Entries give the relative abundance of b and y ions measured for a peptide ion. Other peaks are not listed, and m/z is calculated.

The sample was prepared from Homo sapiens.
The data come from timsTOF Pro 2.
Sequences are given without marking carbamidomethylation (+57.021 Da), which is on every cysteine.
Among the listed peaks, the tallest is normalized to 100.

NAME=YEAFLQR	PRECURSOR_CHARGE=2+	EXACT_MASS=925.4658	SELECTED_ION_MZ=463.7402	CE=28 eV
mz|height|assignment
293.113|33|b2
303.178|34|y2
364.150|29|b3
416.262|44|y3
563.330|61|y4
634.367|100|y5
763.410|85|y6

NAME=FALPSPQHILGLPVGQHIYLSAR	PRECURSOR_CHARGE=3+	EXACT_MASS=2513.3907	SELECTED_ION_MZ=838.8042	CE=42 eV
mz|height|assignment
219.113|100|b2
246.156|33|y2
332.197|36|b3
430.243|49|y7++
446.272|35|y4
522.783|40|y9++
572.317|46|y10++
581.324|48|b11++
609.336|29|y5
620.844|47|y11++
677.385|48|y12++
722.420|24|y6
762.438|20|y14++
818.980|57|y15++
859.478|43|y7
887.510|7|y16++
951.539|12|y17++
953.539|28|b18++
987.537|60|y8
1000.065|48|y18++
1043.581|23|y19++
1044.558|33|y9
1092.108|33|y20++
1104.620|27|b10
1143.627|19|y10
1148.650|18|y21++
1161.641|29|b11
1184.168|23|y22++
1240.680|23|y11
1274.726|26|b12
1410.785|33|y13
1470.847|11|b14

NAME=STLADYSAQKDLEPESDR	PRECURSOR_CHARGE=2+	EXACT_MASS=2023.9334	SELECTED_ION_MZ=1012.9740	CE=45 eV
mz|height|assignment
377.178|35|y3
603.273|100|y5
738.330|63|b7
1422.675|32|b13
1537.713|54|y13

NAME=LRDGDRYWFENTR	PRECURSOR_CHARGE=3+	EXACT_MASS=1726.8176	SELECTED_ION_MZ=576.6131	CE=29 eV
mz|height|assignment
270.192|51|b2
276.167|64|y2
438.720|82|b7++
519.252|41|y4
557.268|60|b5
666.321|85|y5
672.310|100|y10++
713.369|22|b6
726.836|40|b11++
729.823|83|y11++
777.360|83|b12++
852.400|58|y6
1015.463|34|y7

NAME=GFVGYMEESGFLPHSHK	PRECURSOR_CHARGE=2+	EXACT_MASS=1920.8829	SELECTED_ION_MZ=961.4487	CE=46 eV
mz|height|assignment
524.250|17|b5
605.315|88|y5
718.399|92|y6
784.333|93|b7
913.376|40|b8
922.489|68|y8
1009.521|100|y9
1138.564|81|y10
1267.607|72|y11
1398.647|75|y12
1638.726|53|b15

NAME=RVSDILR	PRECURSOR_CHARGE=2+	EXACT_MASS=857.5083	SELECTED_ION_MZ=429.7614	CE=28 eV
mz|height|assignment
288.203|69|y2
401.287|92|y3
458.236|56|b4
571.320|37|b5
603.346|100|y5
684.404|27|b6
702.414|50|y6

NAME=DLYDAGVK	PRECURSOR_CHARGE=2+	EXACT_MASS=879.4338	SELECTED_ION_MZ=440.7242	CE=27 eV
mz|height|assignment
229.118|23|b2
303.203|17|y3
374.240|37|y4
489.267|68|y5
652.330|100|y6
765.414|7|y7